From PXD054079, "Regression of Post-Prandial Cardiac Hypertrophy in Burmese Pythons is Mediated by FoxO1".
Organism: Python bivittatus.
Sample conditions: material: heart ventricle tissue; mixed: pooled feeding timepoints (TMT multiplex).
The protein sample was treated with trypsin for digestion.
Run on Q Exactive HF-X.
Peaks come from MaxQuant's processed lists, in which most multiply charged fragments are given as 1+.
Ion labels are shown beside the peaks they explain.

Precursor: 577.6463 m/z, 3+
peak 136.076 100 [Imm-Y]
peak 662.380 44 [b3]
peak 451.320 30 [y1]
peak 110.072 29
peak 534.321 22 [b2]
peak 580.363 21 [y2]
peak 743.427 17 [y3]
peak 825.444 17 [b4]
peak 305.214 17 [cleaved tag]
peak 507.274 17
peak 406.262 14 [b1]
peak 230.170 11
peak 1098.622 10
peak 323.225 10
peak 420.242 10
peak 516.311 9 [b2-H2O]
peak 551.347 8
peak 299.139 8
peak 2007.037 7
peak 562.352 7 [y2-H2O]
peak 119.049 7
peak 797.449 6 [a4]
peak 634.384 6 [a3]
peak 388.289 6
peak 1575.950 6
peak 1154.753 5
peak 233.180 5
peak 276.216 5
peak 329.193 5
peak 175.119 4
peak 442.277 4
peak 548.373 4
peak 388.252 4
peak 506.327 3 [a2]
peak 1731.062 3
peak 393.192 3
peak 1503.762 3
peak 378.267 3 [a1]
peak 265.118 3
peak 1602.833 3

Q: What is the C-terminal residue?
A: K = lysine.

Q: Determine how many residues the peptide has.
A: It contains 8 residues.

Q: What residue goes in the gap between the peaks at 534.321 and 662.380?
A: Measured gap 128.059 versus residue mass 128.059: a match to glutamine (Q).

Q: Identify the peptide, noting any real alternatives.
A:
#1 (tmtpro)-TQQYYYEK(tmtpro) [0.99]